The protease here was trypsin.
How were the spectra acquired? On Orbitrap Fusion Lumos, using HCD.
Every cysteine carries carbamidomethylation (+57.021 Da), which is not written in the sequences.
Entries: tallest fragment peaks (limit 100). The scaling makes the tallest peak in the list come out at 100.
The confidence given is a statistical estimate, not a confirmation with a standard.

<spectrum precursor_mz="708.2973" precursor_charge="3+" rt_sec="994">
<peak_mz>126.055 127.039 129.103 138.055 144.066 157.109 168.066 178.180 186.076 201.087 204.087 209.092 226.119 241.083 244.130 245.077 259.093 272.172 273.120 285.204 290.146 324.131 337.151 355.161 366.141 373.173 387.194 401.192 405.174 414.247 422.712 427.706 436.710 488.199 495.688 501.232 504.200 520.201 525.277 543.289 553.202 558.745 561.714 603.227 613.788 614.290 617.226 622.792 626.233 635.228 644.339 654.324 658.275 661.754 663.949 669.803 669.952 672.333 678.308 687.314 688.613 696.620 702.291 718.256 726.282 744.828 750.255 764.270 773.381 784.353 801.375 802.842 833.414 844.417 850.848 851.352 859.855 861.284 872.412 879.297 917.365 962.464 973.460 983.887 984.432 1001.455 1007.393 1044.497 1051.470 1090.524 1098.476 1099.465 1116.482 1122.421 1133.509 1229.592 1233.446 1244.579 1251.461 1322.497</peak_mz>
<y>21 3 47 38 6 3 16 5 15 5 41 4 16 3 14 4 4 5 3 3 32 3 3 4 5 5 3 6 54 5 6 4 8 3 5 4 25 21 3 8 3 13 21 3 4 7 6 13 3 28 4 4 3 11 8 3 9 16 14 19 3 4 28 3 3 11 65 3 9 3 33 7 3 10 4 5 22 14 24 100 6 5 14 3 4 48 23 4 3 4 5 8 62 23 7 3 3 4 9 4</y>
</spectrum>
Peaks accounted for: none made
Leading candidate: not identified
Neutral mass: 2121.870 Da